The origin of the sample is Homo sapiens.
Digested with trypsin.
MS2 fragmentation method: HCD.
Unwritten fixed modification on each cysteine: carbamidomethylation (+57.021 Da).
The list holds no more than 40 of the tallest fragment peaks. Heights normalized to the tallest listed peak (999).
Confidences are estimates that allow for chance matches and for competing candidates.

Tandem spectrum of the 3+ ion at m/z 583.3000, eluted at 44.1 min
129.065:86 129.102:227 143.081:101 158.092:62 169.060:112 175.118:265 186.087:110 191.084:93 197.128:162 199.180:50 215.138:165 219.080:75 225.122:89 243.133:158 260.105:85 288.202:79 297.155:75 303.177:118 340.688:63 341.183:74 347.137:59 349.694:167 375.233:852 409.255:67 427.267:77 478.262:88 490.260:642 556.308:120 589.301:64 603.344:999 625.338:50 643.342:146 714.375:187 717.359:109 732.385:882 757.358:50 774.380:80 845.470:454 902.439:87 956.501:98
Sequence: GQKLESMQLELDSLR as its M+1 isotope
Match probability: 65%
Other candidates: GQKLESMQ[Deamidated]LELDSLR 25%
Protein match: Coiled-coil domain-containing protein 183 (CCDC183, Q5T5S1)
Position in protein: 118-132
Protein's organism: Homo sapiens
Precursor neutral mass: 1746.878 Da (M+1 peak)
Fragment matches for the leading candidate: y1 at 175.12 | y2 at 288.20 | y3 at 375.23 | y4 at 490.26 | y5 at 603.34 | y6 at 732.39 | y7 at 845.47 | b2 at 186.09 | b4 at 427.27 | b5 at 556.31 | b6 at 643.34 | b7 at 774.38 | b8 at 902.44 | y6-H2O at 714.38 | y8-NH3 at 956.50 | y8-H2O(2+) at 478.26 | b2-NH3 at 169.06 | b3-NH3 at 297.16 | b4-H2O at 409.26 | b7-NH3 at 757.36 | a2 at 158.09 | internal SM-CO at 191.08 | internal LE-CO at 215.14 | internal SM at 219.08 | internal LE-H2O at 225.12 | internal LE at 243.13 | internal MQ at 260.11 | internal SMQ at 347.14